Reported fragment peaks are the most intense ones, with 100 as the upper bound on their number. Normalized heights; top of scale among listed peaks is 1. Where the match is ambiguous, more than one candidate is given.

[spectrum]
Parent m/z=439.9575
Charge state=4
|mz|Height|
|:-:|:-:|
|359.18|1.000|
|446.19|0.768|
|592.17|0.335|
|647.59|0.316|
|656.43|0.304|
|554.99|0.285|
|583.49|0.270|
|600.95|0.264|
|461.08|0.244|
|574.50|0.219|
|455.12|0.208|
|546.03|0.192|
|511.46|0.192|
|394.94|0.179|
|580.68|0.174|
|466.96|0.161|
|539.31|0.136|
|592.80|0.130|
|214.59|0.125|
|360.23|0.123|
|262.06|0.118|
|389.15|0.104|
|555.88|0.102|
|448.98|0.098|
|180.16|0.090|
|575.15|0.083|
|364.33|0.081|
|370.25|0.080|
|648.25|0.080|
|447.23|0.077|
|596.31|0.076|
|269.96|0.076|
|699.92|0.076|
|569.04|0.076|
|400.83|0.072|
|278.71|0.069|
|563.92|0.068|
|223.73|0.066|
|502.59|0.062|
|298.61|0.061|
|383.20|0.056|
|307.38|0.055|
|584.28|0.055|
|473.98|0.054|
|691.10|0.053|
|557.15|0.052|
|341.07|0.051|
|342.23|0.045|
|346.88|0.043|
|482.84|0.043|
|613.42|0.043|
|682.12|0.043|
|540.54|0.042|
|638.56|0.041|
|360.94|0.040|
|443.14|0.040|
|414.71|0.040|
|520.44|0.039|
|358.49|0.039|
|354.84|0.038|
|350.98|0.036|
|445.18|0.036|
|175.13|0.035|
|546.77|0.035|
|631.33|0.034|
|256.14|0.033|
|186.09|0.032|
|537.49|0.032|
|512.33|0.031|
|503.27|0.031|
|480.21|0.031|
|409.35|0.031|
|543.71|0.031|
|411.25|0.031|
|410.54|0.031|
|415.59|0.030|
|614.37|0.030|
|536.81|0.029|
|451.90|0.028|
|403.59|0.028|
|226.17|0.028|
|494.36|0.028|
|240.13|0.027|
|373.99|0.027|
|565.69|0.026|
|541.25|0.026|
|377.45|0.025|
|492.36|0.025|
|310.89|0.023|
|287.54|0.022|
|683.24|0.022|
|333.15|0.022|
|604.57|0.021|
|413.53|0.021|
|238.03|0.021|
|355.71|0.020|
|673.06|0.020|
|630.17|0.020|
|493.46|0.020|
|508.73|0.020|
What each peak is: 175.13 [y1 +R], 262.06 [y2 +S], 359.18 [y3 +P], 180.16 [y3²⁺], 446.19 [y4 +S], 574.50 [y5 +Q], 592.17 [b13²⁺], 656.43 [b14²⁺ +Q], 511.46 [b11-H2O²⁺], 466.96 [b15³⁺ or y14³⁺], 447.23 [y4 isotope]
Call: QSSGHGRQGSGSGQSPSR (99%)
Monoisotopic mass: 1755.7997 Da
Precursor error: +0.7 ppm
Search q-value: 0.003
From protein: Hornerin (HRNR, Q86YZ3)
Species: Homo sapiens
Neutral mass: 1755.801 Da
Residues whose order the peaks leave open: Q1-G13

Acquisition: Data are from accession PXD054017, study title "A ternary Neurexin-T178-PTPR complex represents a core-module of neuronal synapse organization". Species listed for the study: Mus musculus and Rattus norvegicus. Sample details: material: brain membrane fraction; treatment: affinity purification with anti-NRX1-3; method: Orbitrap Elite, CID top10. The peptides result from digestion with trypsin. Fragment masses are of low resolution, good to about 0.5 m/z.